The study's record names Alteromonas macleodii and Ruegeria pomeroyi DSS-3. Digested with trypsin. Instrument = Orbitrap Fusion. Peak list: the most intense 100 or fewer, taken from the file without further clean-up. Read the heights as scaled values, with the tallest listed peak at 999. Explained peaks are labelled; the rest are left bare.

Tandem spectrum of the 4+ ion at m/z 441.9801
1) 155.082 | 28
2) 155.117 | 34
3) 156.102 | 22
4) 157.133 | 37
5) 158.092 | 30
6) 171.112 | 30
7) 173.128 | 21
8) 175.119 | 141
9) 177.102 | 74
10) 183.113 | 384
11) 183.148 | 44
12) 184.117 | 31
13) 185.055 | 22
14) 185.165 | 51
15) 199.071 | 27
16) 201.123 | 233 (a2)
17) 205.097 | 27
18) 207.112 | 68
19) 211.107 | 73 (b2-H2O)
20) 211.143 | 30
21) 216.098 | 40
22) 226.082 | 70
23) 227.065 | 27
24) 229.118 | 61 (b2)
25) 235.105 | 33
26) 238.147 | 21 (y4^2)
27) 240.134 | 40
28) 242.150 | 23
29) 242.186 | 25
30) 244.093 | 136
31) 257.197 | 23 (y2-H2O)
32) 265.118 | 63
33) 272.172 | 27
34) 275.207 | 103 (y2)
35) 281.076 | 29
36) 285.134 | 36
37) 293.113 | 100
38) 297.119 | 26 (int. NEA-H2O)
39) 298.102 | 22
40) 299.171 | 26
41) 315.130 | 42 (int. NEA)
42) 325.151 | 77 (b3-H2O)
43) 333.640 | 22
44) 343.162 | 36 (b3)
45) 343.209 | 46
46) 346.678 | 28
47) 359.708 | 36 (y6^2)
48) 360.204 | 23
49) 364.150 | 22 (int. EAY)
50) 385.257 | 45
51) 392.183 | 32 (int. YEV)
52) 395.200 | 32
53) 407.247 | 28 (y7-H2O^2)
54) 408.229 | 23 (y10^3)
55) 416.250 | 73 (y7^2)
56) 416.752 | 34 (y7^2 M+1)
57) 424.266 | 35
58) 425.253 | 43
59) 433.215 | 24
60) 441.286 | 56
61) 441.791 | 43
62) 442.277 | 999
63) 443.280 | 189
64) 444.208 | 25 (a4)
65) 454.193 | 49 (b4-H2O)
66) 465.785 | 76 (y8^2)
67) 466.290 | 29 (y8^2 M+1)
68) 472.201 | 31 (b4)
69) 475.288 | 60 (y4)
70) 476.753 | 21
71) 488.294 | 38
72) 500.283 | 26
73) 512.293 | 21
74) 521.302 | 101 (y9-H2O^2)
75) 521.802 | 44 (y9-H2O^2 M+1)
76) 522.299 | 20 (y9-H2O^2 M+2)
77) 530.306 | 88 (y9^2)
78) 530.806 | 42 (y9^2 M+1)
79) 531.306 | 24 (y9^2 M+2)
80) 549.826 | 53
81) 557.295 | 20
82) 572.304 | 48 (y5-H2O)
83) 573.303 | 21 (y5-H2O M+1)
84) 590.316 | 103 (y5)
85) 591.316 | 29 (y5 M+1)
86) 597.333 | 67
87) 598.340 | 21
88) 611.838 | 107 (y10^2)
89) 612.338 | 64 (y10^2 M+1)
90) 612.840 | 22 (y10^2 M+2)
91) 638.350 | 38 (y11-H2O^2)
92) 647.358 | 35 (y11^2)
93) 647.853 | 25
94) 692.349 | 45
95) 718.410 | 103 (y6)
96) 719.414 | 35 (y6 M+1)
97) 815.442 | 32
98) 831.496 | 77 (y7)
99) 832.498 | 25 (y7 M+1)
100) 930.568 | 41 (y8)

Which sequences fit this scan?
EVNEAYEVLKDAEKK 99%

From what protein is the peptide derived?
Chaperone protein DnaJ (dnaJ, Q5LWJ5, Ruegeria pomeroyi), residues 49 to 63.

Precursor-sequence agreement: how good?
Using the theoretical m/z of 441.9808, one obtains an error of -1.6 ppm.